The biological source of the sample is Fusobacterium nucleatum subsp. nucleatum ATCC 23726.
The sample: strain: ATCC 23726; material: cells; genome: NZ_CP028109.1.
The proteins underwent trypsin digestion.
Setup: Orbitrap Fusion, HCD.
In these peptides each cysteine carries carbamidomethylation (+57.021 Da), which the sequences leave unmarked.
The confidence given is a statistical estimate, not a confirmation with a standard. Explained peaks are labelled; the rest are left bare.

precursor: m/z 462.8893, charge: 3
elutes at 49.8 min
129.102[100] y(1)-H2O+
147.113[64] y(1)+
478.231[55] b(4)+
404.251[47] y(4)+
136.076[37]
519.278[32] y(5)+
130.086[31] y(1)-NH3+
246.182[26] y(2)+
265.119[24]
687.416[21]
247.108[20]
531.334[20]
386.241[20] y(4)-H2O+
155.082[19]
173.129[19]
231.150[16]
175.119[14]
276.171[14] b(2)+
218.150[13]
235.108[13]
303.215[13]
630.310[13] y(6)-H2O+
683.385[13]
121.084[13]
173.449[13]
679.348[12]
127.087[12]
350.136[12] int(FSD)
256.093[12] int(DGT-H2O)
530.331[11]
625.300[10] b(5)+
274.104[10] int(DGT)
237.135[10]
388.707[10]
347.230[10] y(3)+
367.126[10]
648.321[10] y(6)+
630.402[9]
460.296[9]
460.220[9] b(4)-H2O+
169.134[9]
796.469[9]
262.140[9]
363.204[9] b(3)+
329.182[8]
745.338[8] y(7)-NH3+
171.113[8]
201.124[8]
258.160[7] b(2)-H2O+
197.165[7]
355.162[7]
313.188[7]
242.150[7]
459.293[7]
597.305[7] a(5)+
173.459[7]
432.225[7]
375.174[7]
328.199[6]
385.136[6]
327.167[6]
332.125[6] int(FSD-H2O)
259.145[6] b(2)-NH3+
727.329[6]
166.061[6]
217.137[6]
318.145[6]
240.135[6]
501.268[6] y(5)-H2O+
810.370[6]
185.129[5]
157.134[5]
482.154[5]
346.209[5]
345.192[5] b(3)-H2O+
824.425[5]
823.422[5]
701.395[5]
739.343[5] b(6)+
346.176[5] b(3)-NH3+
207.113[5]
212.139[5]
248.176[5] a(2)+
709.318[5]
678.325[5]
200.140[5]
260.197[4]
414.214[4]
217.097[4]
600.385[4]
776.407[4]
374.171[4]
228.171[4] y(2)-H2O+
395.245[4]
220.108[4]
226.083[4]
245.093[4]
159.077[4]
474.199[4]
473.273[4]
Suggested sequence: KFSDFNEDGTVK
Certainty: almost certain
Modified residues: none
Chemical formula: C61H91N15O22
Theoretical neutral mass: 1385.6463 Da
Mass error: -0.2 ppm
Species: Fusobacterium nucleatum
Neutral mass: 1385.646 Da
Residues whose order the peaks leave open: K1-F2